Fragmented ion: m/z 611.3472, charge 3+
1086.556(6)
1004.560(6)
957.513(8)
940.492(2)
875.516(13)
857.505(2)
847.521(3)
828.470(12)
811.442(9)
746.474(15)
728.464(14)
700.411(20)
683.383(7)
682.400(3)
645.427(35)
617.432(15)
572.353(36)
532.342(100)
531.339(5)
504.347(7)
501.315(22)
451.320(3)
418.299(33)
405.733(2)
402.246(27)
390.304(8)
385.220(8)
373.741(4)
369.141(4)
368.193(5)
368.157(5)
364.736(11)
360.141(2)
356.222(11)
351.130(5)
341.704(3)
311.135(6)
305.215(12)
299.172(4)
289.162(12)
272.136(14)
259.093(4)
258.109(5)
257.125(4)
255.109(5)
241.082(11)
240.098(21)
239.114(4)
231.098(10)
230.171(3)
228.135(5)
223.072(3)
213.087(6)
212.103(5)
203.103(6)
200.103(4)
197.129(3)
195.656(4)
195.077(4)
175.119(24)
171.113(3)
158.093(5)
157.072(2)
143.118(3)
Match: [TMTpro]-LNITEEQQAVLNR (0.99)
Molecular formula: C72[13C]7H135N21[15N]2O26 | Theoretical neutral mass: 1831.0124 Da | Error: +4.0 ppm | Intensity explained: 85% | Bonds covered: 12 of 12 | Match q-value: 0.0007 | Source protein: Echinoderm microtubule-associated protein-like 1 (Eml1, Q4V8C3) | Position in protein: 66-78 | Species: Rattus norvegicus
Ion assignments: int AV-CO 143.118 | y(1)-NH3 158.093 | int AV 171.113 | y(1) 175.119 | int QA 200.103 | int TE-CO 203.103 | int TE-H2O 213.087 | int NI 228.135 | int TE 231.098 | int EQ-H2O 240.098 | int EE-H2O 241.082 | int QQ 257.125 | int EQ 258.109 | int EE 259.093 | y(2)-NH3 272.136 | y(2) 289.162 | int QAV 299.172 | cleaved tag 305.215 | int TEE 360.141 | y(3)-NH3 385.220 | a(1) 390.304 | y(3) 402.246 | b(1) 418.299 | y(4) 501.315 | a(2) 504.347 | b(2) 532.342 | y(5) 572.353 | a(3) 617.432 | b(3) 645.427 | y(6)-NH3 683.383 | y(6) 700.411 | b(4)-H2O 728.464 | b(4) 746.474 | y(7)-NH3 811.442 | y(7) 828.470 | a(5) 847.521 | b(5)-H2O 857.505 | b(5) 875.516 | y(8)-NH3 940.492 | y(8) 957.513 | b(6) 1004.560 | y(9) 1086.556

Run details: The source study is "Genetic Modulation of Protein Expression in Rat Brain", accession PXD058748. The sample material stems from Rattus norvegicus. The sample: material: whole brain. The digestion used trypsin. The instrument in this experiment was Orbitrap Fusion; ions were fragmented by HCD.